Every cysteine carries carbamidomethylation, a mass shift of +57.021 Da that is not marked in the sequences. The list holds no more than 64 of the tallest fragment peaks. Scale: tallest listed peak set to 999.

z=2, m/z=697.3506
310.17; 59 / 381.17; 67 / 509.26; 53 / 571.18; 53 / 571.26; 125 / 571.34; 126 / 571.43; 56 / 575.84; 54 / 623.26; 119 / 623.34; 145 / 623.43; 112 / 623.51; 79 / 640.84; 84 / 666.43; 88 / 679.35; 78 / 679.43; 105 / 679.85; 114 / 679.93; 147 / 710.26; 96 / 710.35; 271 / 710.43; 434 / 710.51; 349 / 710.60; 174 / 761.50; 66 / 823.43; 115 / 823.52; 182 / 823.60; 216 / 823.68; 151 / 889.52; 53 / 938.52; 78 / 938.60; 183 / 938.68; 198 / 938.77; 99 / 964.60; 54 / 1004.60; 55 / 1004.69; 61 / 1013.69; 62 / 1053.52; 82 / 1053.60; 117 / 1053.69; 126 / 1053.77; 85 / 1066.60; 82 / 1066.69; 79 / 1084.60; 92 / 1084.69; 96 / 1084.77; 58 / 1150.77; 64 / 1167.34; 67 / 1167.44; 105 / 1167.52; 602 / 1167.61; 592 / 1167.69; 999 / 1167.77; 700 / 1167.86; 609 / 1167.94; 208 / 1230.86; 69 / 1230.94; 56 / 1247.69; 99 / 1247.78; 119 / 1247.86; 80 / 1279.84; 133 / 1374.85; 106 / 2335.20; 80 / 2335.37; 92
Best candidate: LINDDLSNQAYK (0.99)
PTMs: none
Elemental formula: C60H96N16O22
Monoisotopic mass: 1392.6885 Da
Intensity explained: 30%
Backbone bonds with an ion: 11 of 11
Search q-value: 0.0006
Precursor neutral mass: 1392.687 Da
Order taken from the database: none
What each peak is: 310.17 [y2], 381.17 [y3], 509.26 [y4], 623.34 [y5], 710.43 [y6], 823.60 [y7], 938.68 [y8], 1053.69 [y9], 1167.69 [y10], 640.84 [y11 2+], 571.34 [b5], 1013.69 [b9], 1084.69 [b10], 1247.78 [b11], 1150.77 [y10-NH3], 666.43 [b6-H2O], 1066.60 [b10-H2O], 1230.86 [b11-NH3]

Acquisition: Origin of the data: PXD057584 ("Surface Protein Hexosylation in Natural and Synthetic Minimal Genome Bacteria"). Species in the dataset: Mycoplasmoides genitalium G37 and Mycoplasma mycoides subsp. capri str. GM12. Recorded for this sample: strain: JCVI-Syn3A; material: membrane-enriched cell fraction; genotype: synthetic minimal genome; medium: SP4 medium with 3 mg/mL maltose; time: stationary phase; extract: trypsin/Lys-C digest, C18 cleanup. Digest: trypsin. The spectra were recorded on LTQ Orbitrap Velos Pro. MS2 resolution: low (0.5 m/z tolerance).